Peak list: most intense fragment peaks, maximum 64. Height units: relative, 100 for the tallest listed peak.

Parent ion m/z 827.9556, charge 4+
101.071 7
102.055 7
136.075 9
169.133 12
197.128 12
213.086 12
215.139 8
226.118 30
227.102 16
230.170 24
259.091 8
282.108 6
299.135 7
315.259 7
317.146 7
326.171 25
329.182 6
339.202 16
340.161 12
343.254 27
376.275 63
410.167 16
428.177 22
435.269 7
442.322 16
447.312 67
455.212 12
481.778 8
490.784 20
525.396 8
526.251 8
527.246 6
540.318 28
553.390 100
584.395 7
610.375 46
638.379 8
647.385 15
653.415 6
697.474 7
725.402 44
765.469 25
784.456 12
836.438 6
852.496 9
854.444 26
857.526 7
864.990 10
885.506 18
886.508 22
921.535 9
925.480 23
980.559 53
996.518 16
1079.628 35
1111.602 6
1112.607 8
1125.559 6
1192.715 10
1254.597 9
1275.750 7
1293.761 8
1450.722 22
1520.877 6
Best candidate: (+229.16)-LPIPDSQVITINPQLPVEEAAEDYAK(+229.16) [0.99]
Modified residues: a TMT 6/10/11-plex tag on the N-terminus and a TMT 6/10/11-plex tag on K26 | Calculated monoisotopic mass: 3307.7957 Da | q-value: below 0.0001 | Protein's organism: Felis catus | Order taken from the database: P2-I3, P4-D5, I11-N12, P13-L15, P16-V17
Peak annotations: immonium Q (101.07), immonium E (102.06), immonium Y (136.08), int. PV-28 (169.13), int. PV (197.13), int. PD (213.09), int. IT (215.14), int. PQ (226.12), cleaved tag (230.17), int. EE (259.09), a(1) (315.26), int. IPD (326.17), int. TIN (329.18), int. PQL (339.20), int. NPQ (340.16), b(1) (343.25), y(1) (376.28), int. PDSQ (428.18), y(2) (447.31), int. PVEE (455.21), a(3) (525.40), int. PVEEA (526.25), int. PDSQV (527.25), b(3) (553.39), y(3) (610.38), y(4) (725.40), b(5) (765.47), y(5)-18 (836.44), b(6) (852.50), y(5) (854.44), y(6) (925.48), b(7) (980.56), y(7) (996.52), b(8) (1079.63), y(8) (1125.56), b(9) (1192.72), y(9) (1254.60), b(10)-18 (1275.75), b(10) (1293.76), y(11) (1450.72), b(12) (1520.88)

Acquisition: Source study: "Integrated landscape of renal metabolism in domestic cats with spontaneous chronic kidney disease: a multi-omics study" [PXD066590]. Organism: Felis catus. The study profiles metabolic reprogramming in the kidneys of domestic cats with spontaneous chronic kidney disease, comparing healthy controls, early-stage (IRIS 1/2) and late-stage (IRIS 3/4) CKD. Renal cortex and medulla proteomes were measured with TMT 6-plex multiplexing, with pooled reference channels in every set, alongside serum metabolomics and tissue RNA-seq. Sample details: material: kidney cortex. Protease for the digest: trypsin. The instrument was Orbitrap Fusion Lumos.